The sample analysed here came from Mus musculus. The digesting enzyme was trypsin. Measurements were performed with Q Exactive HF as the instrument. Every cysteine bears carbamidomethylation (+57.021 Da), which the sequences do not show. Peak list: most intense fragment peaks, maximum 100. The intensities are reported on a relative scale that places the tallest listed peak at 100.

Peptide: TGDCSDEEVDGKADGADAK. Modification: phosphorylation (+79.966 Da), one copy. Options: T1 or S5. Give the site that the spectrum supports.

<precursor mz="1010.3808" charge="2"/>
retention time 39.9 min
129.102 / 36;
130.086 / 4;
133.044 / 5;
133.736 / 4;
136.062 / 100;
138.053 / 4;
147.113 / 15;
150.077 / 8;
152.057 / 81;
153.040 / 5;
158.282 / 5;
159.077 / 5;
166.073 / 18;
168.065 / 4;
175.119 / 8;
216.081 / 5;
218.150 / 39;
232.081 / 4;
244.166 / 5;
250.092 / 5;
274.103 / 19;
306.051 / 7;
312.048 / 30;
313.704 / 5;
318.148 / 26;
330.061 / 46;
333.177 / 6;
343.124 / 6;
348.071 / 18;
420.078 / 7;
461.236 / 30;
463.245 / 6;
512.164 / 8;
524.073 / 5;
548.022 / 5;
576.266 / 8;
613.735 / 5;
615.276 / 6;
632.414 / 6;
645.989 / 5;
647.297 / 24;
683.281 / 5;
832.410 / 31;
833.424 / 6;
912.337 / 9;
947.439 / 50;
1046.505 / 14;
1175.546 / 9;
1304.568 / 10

Take b2 at 159.077 and b3 at 274.103: this evidence fits S5 and not T1. S5 is the site: TGDCS[Phospho]DEEVDGKADGADAK.

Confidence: very strong
Fragment ions:
129.102	y1-18
130.086	y1-17
133.044	immonium C(cam)
147.113	y1
159.077	b2
218.150	y2
274.103	b3
333.177	y3
461.236	y5
576.266	y6
647.297	y7
832.410	y9
947.439	y10
1046.505	y11
1175.546	y12